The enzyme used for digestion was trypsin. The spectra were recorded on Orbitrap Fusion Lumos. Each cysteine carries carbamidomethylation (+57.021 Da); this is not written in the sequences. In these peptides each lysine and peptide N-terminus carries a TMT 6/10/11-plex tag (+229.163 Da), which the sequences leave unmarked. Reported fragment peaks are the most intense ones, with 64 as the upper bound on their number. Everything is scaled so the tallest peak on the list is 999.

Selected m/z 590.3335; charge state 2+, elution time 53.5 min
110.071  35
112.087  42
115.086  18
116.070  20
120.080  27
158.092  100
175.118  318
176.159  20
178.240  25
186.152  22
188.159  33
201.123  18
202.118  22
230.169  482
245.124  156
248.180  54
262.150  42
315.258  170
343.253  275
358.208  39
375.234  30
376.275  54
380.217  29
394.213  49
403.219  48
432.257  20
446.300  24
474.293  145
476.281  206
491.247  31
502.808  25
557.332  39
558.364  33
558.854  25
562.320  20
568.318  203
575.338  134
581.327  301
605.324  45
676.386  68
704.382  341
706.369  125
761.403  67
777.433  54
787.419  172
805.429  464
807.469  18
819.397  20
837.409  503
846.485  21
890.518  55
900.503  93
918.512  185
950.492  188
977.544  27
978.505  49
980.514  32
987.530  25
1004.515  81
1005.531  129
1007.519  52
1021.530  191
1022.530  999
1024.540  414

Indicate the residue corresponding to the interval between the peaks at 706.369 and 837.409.
gap=131.040; residue=methionine (M); residue mass=131.040

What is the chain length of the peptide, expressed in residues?
Residue count: 8.

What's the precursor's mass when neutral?
Neutral mass = 2 × (m/z − 1.00728) = 1178.652 Da.

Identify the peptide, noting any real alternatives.
IMTETLSR (0.99)

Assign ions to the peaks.
| m/z | ion |
|---|---|
| 112.087 | imm(R-NH3) |
| 158.092 | y1-NH3 |
| 175.118 | y1 |
| 201.123 | int(LS) |
| 230.169 | whole tag |
| 245.124 | y2-NH3 |
| 262.150 | y2 |
| 315.258 | a1 |
| 343.253 | b1 |
| 358.208 | y3-NH3 |
| 375.234 | y3 |
| 446.300 | a2 |
| 474.293 | b2 |
| 476.281 | y4 |
| 557.332 | b3-H2O |
| 575.338 | b3 |
| 581.327 | precursor-H2O++ |
| 605.324 | y5 |
| 676.386 | a4 |
| 704.382 | b4 |
| 706.369 | y6 |
| 777.433 | a5 |
| 787.419 | b5-H2O |
| 805.429 | b5 |
| 819.397 | y7-H2O |
| 837.409 | y7 |
| 890.518 | a6 |
| 900.503 | b6-H2O |
| 918.512 | b6 |
| 987.530 | b7-H2O |

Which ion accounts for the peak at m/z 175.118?
Ion: y1. m/z: 175.118. Corresponds to the last residue (R), charge 1+.

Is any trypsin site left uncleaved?
Count: 0.

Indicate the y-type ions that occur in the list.
y1, y2, y3, y4, y5, y6 and y7.